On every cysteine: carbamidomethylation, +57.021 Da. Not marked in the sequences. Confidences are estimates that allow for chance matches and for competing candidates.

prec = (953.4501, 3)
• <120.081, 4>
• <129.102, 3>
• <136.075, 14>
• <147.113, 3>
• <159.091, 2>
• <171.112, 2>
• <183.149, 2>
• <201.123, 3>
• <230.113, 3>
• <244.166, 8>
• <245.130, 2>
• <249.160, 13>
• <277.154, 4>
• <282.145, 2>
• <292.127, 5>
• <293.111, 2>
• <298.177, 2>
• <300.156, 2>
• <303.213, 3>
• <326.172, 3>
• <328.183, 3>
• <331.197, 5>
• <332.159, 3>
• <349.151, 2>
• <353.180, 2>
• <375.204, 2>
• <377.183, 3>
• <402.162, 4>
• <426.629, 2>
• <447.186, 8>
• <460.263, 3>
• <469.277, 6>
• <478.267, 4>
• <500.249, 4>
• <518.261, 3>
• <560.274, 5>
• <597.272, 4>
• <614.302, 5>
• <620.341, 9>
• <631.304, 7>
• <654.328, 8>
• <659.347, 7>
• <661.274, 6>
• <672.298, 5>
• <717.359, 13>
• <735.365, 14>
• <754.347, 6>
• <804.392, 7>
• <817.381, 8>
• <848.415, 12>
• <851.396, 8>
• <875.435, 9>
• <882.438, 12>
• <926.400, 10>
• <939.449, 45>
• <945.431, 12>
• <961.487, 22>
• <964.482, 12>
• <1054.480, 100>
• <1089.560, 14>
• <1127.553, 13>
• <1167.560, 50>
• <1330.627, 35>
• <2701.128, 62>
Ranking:
1. YLSENADKGAFFGGAYLDGFDAAFSPK (90%)
Chemical formula: C133H184N30O41
Calculated mass: 2857.3235 Da
Mass error: +1.7 ppm
Intensity explained: 55%
Bonds covered: 12 of 26
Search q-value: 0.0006
Protein: GST C-terminal domain-containing protein (PPAR00522_LOCUS1047, A0A7S0UPD7)
Residues: 169-195
Measured neutral mass: 2857.328 Da
Identified fragments:
- immonium F, 120.081
- y1-H2O, 129.102
- immonium Y, 136.075
- y1, 147.113
- int(LS), 201.123
- y2, 244.166
- a2, 249.160
- b2, 277.154
- int(GAY), 292.127
- y3, 331.197
- int(FSP), 332.159
- int(GGAY), 349.151
- int(AAFS), 377.183
- int(SENA), 402.162
- y4, 478.267
- y6, 620.341
- b6-NH3, 661.274
- y7-H2O, 717.359
- y7, 735.365
- y8, 882.438
- y9, 939.449
- y10, 1054.480
- y11, 1167.560
- y12, 1330.627

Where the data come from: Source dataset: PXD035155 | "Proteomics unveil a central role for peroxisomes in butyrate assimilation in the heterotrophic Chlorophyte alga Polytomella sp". In terms of species, the sample is from Polytomella sp. SAG 198.80. Sample conditions: strain: SAG 198.80; material: cells; medium: HBP medium with butyrate (1 gC/L); time: exponential growth phase. The peptides come from proteins digested with trypsin. Note that the instrument was Q Exactive HF.